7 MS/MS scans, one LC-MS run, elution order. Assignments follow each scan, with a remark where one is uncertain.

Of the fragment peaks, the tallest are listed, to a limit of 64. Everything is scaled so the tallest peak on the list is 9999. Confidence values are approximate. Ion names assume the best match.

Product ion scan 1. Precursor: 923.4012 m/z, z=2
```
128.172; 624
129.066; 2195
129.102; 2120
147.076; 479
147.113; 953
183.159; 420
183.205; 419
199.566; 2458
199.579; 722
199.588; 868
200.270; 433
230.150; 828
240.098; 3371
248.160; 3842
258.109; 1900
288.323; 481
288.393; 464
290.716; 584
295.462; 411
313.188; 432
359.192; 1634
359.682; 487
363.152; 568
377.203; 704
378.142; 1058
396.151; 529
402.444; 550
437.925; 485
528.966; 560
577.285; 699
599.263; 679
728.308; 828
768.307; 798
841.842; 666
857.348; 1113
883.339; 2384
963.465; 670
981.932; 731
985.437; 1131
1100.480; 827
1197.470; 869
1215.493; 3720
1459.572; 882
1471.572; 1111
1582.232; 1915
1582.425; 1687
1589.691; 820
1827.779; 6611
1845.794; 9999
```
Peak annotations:
* 1845.794 = parent+
* 248.160 = y2+
* 1215.493 = y10+
* 240.098 = b2-H2O+
* 129.102 = y1-H2O+
* 258.109 = b2+
* 359.192 = y3-H2O+
* 985.437 = y8+
* 857.348 = y7+
* 147.113 = y1+
* 230.150 = y2-H2O+
* 728.308 = y6+
* 1100.480 = y9+
* 377.203 = y3+
* 577.285 = y5+
* 841.842 = b15-NH3++
First choice: EQSSAKDDKEEAEETK with a sodium ion in place of a proton (+21.982 Da); the site is not settled (confidence 0.90)

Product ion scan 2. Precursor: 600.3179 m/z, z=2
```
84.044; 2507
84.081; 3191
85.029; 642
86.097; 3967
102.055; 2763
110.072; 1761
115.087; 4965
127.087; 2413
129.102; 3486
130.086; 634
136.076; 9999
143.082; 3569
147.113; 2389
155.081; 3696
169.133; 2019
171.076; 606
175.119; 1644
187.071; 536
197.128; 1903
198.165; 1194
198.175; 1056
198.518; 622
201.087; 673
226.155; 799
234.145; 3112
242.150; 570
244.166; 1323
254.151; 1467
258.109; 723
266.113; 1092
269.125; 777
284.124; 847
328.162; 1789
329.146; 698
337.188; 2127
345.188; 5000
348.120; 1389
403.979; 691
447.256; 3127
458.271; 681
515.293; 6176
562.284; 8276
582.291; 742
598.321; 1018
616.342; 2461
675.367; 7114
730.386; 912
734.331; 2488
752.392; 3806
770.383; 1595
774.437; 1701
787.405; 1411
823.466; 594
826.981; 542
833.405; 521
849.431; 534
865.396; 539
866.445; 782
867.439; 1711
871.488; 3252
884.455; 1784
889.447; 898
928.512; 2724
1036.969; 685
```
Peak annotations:
* 562.284 = y5+
* 675.367 = y6+
* 115.087 = a2+
* 86.097 = imm(L/I)
* 143.082 = b2+
* 129.102 = y1-H2O+
* 871.488 = y8+
* 84.081 = imm(K-NH3)
* 447.256 = y4+
* 234.145 = y2+
* 102.055 = imm(E)
* 928.512 = y9+
* 84.044 = imm(E-H2O)
* 147.113 = y1+
* 774.437 = y7+
* 254.151 = int. GPV
* 266.113 = int. EGP-H2O
* 284.124 = int. EGP
* 258.109 = int. AEG
* 329.146 = b4+
* 130.086 = y1-NH3+
First choice: AAEGPVLN[Deamidated]NVSK (confidence 0.95)
Explained intensity: 46%

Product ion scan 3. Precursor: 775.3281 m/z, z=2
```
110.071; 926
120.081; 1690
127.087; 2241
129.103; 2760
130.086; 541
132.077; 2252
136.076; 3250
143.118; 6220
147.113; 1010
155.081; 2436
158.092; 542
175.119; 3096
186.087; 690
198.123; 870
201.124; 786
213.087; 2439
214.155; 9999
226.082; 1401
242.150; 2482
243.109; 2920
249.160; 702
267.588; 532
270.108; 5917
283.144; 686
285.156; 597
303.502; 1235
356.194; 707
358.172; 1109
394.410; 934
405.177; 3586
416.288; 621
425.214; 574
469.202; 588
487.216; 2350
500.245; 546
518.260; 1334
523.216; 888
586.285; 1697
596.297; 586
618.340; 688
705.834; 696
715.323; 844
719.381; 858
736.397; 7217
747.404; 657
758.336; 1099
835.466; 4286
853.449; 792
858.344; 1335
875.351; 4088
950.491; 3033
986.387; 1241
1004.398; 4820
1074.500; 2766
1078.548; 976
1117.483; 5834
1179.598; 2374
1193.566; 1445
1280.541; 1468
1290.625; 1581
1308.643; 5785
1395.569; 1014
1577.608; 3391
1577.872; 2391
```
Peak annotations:
* 270.108 = b3+
* 1117.483 = y10+
* 1004.398 = y9+
* 875.351 = y8+
* 136.076 = imm(Y)
* 129.103 = y1-H2O+
* 155.081 = b2+
* 487.216 = y5+
* 127.087 = a2+
* 586.285 = y6+
* 1280.541 = y11+
* 986.387 = y9-H2O+
* 358.172 = y4+
* 1395.569 = y12+
* 147.113 = y1+
* 715.323 = y7+
* 469.202 = y5-H2O+
* 130.086 = y1-NH3+
First choice: GPDYLEC[Carbamidomethyl]EVEN[Ammonia-loss]GGK (confidence 0.70)

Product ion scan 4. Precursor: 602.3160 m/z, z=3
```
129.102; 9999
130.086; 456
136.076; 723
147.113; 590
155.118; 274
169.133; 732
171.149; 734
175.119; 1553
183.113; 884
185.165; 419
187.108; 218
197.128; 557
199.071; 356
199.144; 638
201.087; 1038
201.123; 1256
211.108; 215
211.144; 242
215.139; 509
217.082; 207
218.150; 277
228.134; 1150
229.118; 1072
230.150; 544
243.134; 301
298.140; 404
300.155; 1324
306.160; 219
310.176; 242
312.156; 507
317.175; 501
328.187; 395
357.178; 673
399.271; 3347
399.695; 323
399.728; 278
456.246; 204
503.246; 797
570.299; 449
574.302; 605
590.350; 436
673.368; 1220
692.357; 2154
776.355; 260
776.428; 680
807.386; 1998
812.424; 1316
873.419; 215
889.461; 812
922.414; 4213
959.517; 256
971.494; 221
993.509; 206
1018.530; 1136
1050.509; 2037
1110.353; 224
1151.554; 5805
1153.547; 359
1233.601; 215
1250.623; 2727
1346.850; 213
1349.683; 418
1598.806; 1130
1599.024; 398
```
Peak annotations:
* 129.102 = a1+
* 1151.554 = y9+
* 922.414 = y7+
* 1250.623 = y10+
* 692.357 = y5+
* 1050.509 = y8+
* 807.386 = y6+
* 175.119 = y1+
* 300.155 = int. AEV
* 201.123 = int. VT
* 228.134 = b2+
* 229.118 = int. EV
* 201.087 = int. AE
* 183.113 = int. VT-H2O
* 171.149 = int. VV-CO
* 357.178 = b3+
* 199.144 = int. VV
* 230.150 = int. TK
* 1349.683 = y11+
* 328.187 = int. EVV
* 310.176 = int. EVV-H2O
* 306.160 = y2+
* 211.108 = int. EV-H2O
* 1233.601 = y10-NH3+
* 456.246 = b4+
First choice: [Carbamidomethyl]-VAEVVVTKDDC[Carbamidomethyl]LLMR (confidence 0.65)

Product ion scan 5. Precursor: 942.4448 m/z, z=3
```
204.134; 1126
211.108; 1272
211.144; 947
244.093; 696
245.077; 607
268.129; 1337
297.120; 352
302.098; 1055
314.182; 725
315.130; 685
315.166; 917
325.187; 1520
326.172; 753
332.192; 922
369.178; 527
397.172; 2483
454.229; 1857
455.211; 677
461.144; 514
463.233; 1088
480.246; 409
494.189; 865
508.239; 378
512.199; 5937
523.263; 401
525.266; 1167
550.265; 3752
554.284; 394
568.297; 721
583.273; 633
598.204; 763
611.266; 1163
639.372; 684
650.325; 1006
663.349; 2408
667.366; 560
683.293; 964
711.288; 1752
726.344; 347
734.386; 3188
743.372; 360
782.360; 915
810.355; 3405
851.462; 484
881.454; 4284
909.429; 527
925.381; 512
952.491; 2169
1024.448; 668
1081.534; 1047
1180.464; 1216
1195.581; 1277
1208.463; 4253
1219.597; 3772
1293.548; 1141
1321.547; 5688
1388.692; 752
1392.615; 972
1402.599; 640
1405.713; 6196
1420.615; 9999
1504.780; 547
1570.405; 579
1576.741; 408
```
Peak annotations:
* 1420.615 = b13+
* 1405.713 = y13+
* 512.199 = b5+
* 1321.547 = b12+
* 881.454 = y8+
* 1208.463 = b11+
* 550.265 = y5+
* 734.386 = y7+
* 397.172 = b4+
* 663.349 = y6+
* 952.491 = y9+
* 454.229 = int. PLNE
* 325.187 = int. PLN
* 268.129 = b3+
* 1195.581 = y11+
* 211.108 = b2+
* 1180.464 = a11+
* 525.266 = int. PLNEA
* 611.266 = b6+
* 1293.548 = a12+
* 204.134 = y2+
* 463.233 = y4+
* 302.098 = int. GED
* 1081.534 = y10+
* 1392.615 = a13+
* 211.144 = int. PL
* 332.192 = y3+
* 315.166 = y3-NH3+
* 494.189 = b5-H2O+
* 1388.692 = y13-NH3+
* 314.182 = y3-H2O+
* 244.093 = int. QD
* 315.130 = int. NEA
* 1402.599 = b13-H2O+
* 583.273 = a6+
* 245.077 = int. ED
* 1504.780 = y14+
* 369.178 = a4+
* 461.144 = int. C[Carbamidomethyl]GQD
* 297.120 = int. NEA-H2O
First choice: LN[Ammonia-loss]GEDVC[Carbamidomethyl]GQDHLVPLNEAFALSMQGK (confidence 0.75)

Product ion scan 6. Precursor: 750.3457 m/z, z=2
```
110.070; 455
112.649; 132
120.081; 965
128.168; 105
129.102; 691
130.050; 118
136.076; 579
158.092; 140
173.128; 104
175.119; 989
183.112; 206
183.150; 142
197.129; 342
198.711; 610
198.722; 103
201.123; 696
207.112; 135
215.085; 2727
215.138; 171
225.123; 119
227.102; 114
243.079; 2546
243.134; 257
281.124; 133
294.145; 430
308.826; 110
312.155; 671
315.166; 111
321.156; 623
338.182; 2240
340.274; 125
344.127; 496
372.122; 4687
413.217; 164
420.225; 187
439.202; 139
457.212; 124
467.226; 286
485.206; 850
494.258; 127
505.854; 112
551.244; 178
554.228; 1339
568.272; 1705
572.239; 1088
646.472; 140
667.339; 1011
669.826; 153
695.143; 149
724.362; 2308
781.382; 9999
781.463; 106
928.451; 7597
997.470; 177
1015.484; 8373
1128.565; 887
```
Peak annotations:
* 781.382 = y7+
* 1015.484 = y9+
* 928.451 = y8+
* 372.122 = b3+
* 215.085 = a2+
* 243.079 = b2+
* 724.362 = y6+
* 338.182 = y2+
* 568.272 = y4+
* 554.228 = b5-H2O+
* 572.239 = b5+
* 667.339 = y5+
* 175.119 = y1+
* 120.081 = imm(F)
* 1128.565 = y10+
* 485.206 = b4+
* 201.123 = int. LS
* 321.156 = y2-NH3+
* 136.076 = imm(Y)
* 344.127 = a3+
* 467.226 = y3+
* 243.134 = int. EL
* 183.112 = int. LS-H2O
* 551.244 = y4-NH3+
* 997.470 = y9-H2O+
* 215.138 = int. EL-CO
* 158.092 = y1-NH3+
* 457.212 = a4+
* 225.123 = int. EL-H2O
* 315.166 = int. GGVT
* 173.128 = int. LS-CO
First choice: C[Pyro-carbamidomethyl]VELSFGGVTEYR (confidence 0.75)

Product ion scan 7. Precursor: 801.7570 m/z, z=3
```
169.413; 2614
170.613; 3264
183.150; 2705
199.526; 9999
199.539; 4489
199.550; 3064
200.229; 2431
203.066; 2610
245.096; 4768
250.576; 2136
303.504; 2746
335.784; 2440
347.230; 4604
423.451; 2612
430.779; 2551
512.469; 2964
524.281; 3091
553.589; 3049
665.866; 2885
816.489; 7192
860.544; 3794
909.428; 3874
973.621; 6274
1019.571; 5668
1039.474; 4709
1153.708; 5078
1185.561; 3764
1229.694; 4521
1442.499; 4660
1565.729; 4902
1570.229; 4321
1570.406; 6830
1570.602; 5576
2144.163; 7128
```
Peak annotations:
* 973.621 = y9+
* 347.230 = y3+
* 909.428 = b8+
* 860.544 = y8+
* 1185.561 = b10+
* 430.779 = y8++
First choice: VLHDVSEEEFPM[Oxidation]LISLLSSLK as its M+1 isotope (confidence 0.60); alternatively VLHDVSEEEFP[Oxidation]MLISLLSSLK as its M+1 isotope (confidence 0.20)

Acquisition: The material is from Schistosoma mansoni. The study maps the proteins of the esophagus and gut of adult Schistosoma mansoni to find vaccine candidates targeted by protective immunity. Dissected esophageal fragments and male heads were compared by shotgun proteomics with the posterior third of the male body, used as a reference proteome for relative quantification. Experimental condition: material: esophageal fragment; time: adult, 45 days after mouse infection. Protein cleavage by trypsin.